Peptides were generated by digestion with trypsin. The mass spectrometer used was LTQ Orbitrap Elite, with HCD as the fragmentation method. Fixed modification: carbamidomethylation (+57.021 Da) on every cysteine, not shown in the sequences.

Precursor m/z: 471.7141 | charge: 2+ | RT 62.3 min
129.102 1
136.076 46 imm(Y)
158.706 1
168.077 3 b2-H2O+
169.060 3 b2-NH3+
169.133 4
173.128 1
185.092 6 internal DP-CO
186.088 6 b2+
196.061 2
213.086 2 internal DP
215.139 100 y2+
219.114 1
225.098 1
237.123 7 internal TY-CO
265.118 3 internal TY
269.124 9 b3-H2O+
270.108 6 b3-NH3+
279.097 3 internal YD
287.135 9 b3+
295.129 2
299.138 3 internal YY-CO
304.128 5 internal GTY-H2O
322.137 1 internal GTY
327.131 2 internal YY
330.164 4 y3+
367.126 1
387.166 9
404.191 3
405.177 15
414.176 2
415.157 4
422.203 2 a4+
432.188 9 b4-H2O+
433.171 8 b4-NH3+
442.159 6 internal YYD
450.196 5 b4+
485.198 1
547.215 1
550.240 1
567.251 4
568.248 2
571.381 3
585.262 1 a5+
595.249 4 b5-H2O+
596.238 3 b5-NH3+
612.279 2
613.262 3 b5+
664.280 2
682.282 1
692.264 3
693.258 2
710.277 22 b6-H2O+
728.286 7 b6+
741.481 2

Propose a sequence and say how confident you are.
QGTYYDPV
Certainty: secure, 98%

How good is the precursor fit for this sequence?
Using the theoretical m/z of 471.7138, one obtains an error of +0.6 ppm.

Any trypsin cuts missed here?
Count: 0.

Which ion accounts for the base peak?
m/z 215.139 corresponds to y2+, i.e. the last 2 residues (PV), charge 1+.

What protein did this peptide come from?
Latent-transforming growth factor beta-binding protein 1 (LTBP1, Q14766), residues 1454 to 1461.